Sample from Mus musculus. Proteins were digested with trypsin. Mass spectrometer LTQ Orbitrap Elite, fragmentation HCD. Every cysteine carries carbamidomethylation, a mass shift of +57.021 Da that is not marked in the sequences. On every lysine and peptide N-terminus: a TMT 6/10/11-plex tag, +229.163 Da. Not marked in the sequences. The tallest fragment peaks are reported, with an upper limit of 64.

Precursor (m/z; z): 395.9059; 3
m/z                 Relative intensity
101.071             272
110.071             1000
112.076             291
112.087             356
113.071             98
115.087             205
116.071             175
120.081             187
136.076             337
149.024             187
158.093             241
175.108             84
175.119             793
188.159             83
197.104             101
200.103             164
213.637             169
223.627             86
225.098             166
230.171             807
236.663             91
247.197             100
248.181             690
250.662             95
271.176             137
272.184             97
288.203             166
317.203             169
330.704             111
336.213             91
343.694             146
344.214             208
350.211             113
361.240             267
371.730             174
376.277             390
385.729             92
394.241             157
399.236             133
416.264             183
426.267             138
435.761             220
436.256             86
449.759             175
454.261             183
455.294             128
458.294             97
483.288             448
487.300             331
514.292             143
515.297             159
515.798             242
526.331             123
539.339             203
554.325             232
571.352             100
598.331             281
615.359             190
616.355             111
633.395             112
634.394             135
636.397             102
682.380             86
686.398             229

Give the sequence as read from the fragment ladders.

Neutral precursor mass: 1184.696 Da, from m/z 395.9059 at charge 3+.

The y series is read from the C-terminus and starts from water plus a proton (19.018):
y1 175.119: +156.101 = R
y2 288.203: +113.084 = L/I
y3 416.264: +128.061 = Q
y4 487.300: +71.036 = A
y5 615.359: +128.059 = Q
y6 686.398: +71.039 = A
Taking the last y ion from MH+ leaves 499.31 = perhaps N + R, after taking off the terminal +229.16 (order unknown)

b fragments, read from the N-terminus, starting with one proton (1.007):
b1 344.214: +343.207 = N with the terminal +229.16
b3 571.352: +227.138 = perhaps A + R, or L/I + N, or Q + V (order unknown)

The complement of y 686.398 lies 156.10 from b 344.214: R

It matches NRAQAQLR, which is 1184.694 Da by calculation. Caveat: nothing in these steps tells L from I.

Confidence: almost certain, 99%
Fragment annotation: 175.12 (y1), 288.20 (y2), 416.26 (y3), 487.30 (y4), 615.36 (y5), 686.40 (y6), 344.21 (b1), 250.66 (b2++), 571.35 (b3), 350.21 (b4++), 385.73 (b5++), 449.76 (b6++), 158.09 (y1-NH3), 271.18 (y2-NH3), 399.24 (y3-NH3), 598.33 (y5-NH3), 483.29 (b2-NH3), 554.33 (b3-NH3), 682.38 (b4-NH3), 101.07 (Imm-Q), 112.09 (Imm-R-NH3), 230.17 (whole tag)